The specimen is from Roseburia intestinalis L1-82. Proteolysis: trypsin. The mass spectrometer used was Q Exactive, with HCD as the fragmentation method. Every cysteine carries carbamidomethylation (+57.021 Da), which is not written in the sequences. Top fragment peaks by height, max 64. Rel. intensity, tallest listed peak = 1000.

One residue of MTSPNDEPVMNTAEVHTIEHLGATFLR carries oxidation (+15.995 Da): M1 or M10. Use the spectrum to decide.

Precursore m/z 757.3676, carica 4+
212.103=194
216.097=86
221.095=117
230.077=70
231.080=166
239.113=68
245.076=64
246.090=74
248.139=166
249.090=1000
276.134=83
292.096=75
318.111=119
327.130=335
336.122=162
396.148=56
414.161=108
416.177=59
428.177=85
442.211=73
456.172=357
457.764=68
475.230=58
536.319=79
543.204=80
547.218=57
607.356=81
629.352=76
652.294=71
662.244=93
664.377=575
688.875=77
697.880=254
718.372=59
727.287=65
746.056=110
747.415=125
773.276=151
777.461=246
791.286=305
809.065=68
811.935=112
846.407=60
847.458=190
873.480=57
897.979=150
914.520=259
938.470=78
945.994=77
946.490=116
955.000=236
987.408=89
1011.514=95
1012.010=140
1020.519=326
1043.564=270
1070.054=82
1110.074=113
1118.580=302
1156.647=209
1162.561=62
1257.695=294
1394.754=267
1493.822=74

M1 is the modified position, so the peptide reads M(ox)TSPNDEPVMNTAEVHTIEHLGATFLR. M1 fits b2 at 249.090, b7 at 791.286 and y18^2+ at 1020.519; the alternative, M10, fails to.

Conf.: 99%
Peaks accounted for:
212.103 → int(PN)
216.097 → int(NT)
221.095 → a2
230.077 → int(ND)
231.080 → b2-H2O
239.113 → int(HT)
245.076 → int(DE)
246.090 → int(MN)
249.090 → b2
318.111 → b3-H2O
327.130 → int(PND)
336.122 → b3
414.161 → int(SPND)
416.177 → int(NTAE)
442.211 → int(PVMN)
456.172 → int(PNDE)
457.764 → y8^2+
536.319 → y4
547.218 → b5
607.356 → y5
629.352 → y11^2+
652.294 → int(PNDEPV)
662.244 → b6
664.377 → y6
688.875 → y12-H2O^2+
697.880 → y12^2+
727.287 → b7-CH4SO
746.056 → y20^3+
747.415 → y13^2+
773.276 → b7-H2O
777.461 → y7
791.286 → b7
811.935 → y14^2+
847.458 → y15^2+
897.979 → y16^2+
914.520 → y8
945.994 → y17-H2O^2+
946.490 → y17-NH3^2+
955.000 → y17^2+
987.408 → b9
1011.514 → y18-H2O^2+
1012.010 → y18-NH3^2+
1020.519 → y18^2+
1043.564 → y9
1070.054 → y19^2+
1110.074 → y20-NH3^2+
1118.580 → y20^2+
1156.647 → y10
1257.695 → y11
1394.754 → y12
1493.822 → y13